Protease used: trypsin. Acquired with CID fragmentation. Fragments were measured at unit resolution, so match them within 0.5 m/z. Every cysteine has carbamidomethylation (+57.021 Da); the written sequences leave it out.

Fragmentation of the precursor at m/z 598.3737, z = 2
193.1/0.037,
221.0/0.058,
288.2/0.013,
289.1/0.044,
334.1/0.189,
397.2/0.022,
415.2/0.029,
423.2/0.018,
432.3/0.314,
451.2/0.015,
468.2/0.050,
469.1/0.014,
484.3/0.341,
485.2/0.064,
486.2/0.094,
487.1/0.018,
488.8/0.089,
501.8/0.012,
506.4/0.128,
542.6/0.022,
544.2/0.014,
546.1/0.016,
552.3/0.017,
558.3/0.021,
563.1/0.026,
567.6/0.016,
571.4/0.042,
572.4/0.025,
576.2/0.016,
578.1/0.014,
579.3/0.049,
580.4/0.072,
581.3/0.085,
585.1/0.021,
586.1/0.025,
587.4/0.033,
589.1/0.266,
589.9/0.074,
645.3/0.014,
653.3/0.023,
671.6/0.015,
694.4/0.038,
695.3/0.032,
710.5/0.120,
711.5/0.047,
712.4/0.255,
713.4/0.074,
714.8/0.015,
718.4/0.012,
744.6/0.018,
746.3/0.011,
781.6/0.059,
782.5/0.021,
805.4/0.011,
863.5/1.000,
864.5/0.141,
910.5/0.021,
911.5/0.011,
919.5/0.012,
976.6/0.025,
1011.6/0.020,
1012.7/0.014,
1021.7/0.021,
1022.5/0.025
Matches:
- AITEAILPVIR - 99%
Chemical formula: C55H98N14O15
Monoisotopic mass: 1194.7336 Da
Bond coverage: 6 of 10
Stretches of unproven order: A1-I2, P8-I10
Peak labels:
193.1/0.037 = none,
221.0/0.058 = none,
288.2/0.013 = none,
289.1/0.044 = none,
334.1/0.189 = none,
397.2/0.022 = b4-H2O,
415.2/0.029 = b4,
423.2/0.018 = none,
432.3/0.314 = none,
451.2/0.015 = none,
468.2/0.050 = b5-H2O,
469.1/0.014 = b5-H2O+i,
484.3/0.341 = y4,
485.2/0.064 = y4+i,
486.2/0.094 = b5,
487.1/0.018 = b5+i,
488.8/0.089 = none,
501.8/0.012 = none,
506.4/0.128 = y9^2,
542.6/0.022 = none,
544.2/0.014 = none,
546.1/0.016 = none,
552.3/0.017 = none,
558.3/0.021 = none,
563.1/0.026 = none,
567.6/0.016 = none,
571.4/0.042 = a6,
572.4/0.025 = none,
576.2/0.016 = none,
578.1/0.014 = none,
579.3/0.049 = y5-H2O,
580.4/0.072 = y5-NH3,
581.3/0.085 = b6-H2O,
585.1/0.021 = none,
586.1/0.025 = none,
587.4/0.033 = none,
589.1/0.266 = precursor-H2O^2,
589.9/0.074 = none,
645.3/0.014 = none,
653.3/0.023 = none,
671.6/0.015 = none,
694.4/0.038 = b7-H2O,
695.3/0.032 = none,
710.5/0.120 = y6,
711.5/0.047 = y6+i,
712.4/0.255 = b7,
713.4/0.074 = b7+i,
714.8/0.015 = none,
718.4/0.012 = none,
744.6/0.018 = none,
746.3/0.011 = none,
781.6/0.059 = y7,
782.5/0.021 = y7+i,
805.4/0.011 = none,
863.5/1.000 = none,
864.5/0.141 = none,
910.5/0.021 = y8,
911.5/0.011 = y8+i,
919.5/0.012 = none,
976.6/0.025 = none,
1011.6/0.020 = none,
1012.7/0.014 = none,
1021.7/0.021 = b10,
1022.5/0.025 = none